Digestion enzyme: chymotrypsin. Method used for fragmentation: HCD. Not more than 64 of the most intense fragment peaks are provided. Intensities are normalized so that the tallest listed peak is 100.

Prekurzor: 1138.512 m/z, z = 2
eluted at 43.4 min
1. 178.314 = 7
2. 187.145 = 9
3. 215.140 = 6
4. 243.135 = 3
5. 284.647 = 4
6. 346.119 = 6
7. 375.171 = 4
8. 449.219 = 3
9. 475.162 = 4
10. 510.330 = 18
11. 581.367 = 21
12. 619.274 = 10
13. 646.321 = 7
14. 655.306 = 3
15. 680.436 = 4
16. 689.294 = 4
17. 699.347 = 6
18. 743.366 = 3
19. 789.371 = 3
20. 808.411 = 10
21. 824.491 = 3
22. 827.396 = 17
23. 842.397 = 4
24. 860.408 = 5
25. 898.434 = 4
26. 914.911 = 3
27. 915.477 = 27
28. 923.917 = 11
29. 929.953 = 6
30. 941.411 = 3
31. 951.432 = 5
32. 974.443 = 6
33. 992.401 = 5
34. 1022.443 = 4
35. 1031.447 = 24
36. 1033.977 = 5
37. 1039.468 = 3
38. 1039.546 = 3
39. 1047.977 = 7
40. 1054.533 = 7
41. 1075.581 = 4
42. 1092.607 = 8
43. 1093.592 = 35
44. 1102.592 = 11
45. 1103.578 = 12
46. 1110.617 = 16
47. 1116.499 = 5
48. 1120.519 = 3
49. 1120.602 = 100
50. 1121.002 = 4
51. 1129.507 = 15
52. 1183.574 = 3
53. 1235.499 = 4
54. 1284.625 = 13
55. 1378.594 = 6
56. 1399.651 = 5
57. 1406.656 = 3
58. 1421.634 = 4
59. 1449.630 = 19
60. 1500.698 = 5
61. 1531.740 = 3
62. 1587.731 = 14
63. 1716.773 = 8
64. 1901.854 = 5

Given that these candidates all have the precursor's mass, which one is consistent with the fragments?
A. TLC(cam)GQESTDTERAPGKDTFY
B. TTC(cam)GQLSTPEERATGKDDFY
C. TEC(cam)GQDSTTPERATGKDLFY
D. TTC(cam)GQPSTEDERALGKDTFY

The answer is A. The number of matched b and y ions is 21 for A, 2 for B, 3 for C and 3 for D.

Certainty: 0.99
Matched peaks: 1031.447 [y18++], 1449.630 [b13+], 827.396 [y7+], 1129.507 [prec-H2O++], 1587.731 [y14+], 1284.625 [y11+], 923.917 [b17++], 187.145 [a2+], 1716.773 [y15+], 1054.533 [y9+], 1047.977 [b19++], 646.321 [internal PGKDTF], 346.119 [internal C(cam)GQ], 974.443 [b18++], 1378.594 [b12+], 215.140 [b2+], 1500.698 [y13+], 1901.854 [y17+], 992.401 [b9+], 951.432 [y17++], 1399.651 [y12+], 689.294 [b6+], 1421.634 [a13+], 898.434 [y8+], 375.171 [b3+], 1022.443 [y18-H2O++], 475.162 [internal C(cam)GQE], 1039.468 [b19-NH3++], 655.306 [y5-H2O+], 1183.574 [y10+], 914.911 [b17-H2O++]